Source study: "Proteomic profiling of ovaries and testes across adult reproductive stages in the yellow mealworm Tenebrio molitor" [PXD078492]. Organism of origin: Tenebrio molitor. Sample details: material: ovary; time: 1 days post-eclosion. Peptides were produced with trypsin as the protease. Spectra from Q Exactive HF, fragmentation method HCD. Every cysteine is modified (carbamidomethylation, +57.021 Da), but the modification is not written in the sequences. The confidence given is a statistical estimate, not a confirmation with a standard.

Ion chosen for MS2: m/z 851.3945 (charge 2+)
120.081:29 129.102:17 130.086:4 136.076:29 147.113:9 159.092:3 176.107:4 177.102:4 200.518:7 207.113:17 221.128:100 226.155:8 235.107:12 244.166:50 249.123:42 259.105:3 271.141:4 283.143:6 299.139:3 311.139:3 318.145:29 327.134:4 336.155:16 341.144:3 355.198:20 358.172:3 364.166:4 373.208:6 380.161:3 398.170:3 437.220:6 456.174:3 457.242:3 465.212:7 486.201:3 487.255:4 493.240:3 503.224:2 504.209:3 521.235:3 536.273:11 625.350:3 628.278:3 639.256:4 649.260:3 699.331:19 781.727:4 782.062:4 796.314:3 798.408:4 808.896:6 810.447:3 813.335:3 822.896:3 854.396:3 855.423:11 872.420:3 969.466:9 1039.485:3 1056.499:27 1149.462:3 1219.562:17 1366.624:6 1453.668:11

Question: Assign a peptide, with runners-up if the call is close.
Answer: TFSFYSNGVYYEPK (prob. 0.99)

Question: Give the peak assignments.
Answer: 120.081 (imm F); 129.102 (y1-H2O); 130.086 (y1-NH3); 136.076 (imm Y); 147.113 (y1); 207.113 (internal FS-CO); 221.128 (a2); 226.155 (y2-H2O); 235.107 (internal FS); 244.166 (y2); 249.123 (b2); 259.105 (internal SNG); 271.141 (internal NGV); 283.143 (internal FY-CO); 299.139 (internal YY-CO); 311.139 (internal FY); 318.145 (b3-H2O); 327.134 (internal YY); 336.155 (b3); 355.198 (y3-H2O); 358.172 (internal SNGV); 373.208 (y3); 380.161 (internal SFY-H2O); 398.170 (internal SFY); 456.174 (internal YYE); 465.212 (b4-H2O); 536.273 (y4); 628.278 (b5-H2O); 699.331 (y5); 798.408 (y6); 855.423 (y7); 969.466 (y8); 1056.499 (y9); 1219.562 (y10); 1366.624 (y11); 1453.668 (y12)

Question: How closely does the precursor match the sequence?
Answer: Compared with the calculated m/z (851.3934), the error amounts to +1.3 ppm.

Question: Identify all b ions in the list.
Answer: b2 and b3.